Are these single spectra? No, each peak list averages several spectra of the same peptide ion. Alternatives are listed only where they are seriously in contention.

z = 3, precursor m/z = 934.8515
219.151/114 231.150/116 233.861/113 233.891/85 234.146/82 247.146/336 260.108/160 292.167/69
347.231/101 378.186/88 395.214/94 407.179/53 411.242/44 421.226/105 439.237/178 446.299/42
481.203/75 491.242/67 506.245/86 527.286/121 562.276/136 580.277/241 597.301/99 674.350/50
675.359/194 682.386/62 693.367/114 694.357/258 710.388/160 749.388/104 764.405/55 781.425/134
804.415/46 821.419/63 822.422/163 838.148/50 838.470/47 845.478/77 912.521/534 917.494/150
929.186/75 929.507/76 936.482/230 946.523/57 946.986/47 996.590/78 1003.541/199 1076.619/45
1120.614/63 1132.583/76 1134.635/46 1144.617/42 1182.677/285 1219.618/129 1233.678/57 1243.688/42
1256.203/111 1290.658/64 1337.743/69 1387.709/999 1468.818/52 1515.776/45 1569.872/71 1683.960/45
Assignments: y2 +SK 234.146, y3 +L 347.231, y4 +V 446.299, y9 996.590, y13 1468.818, y14 +T 1569.872, y20++ 1076.619, y22++ +PD 1182.677, y23++ +F 1256.203, y24++ +Y 1337.743, b2 +KY 292.167, b3 +F 439.237, b8 936.482, b10 +LA 1120.614, b3-H2O 421.226, a3 411.242, precursor-NH3+++ 929.186, precursor-NH3+++ isotope 929.507
Peptide call: KYFPDATILALTTNEKTAHQLVLSK
Conf.: 99%
Alternatives: none found
PTMs: none
Chemical formula: C128H208N32O38
Theoretical neutral mass: 2801.5327 Da
Explained intensity: 23%
Source protein: Pyruvate kinase I (pykF, P0AD61)
Taxon: Escherichia coli
Residues the ladder does not order: P4-D5, A6-I8, L9-A10, T13-K16, T17-L21, S24-K25

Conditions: The sample analysed here came from Escherichia coli. The experiment used HCD for fragmentation.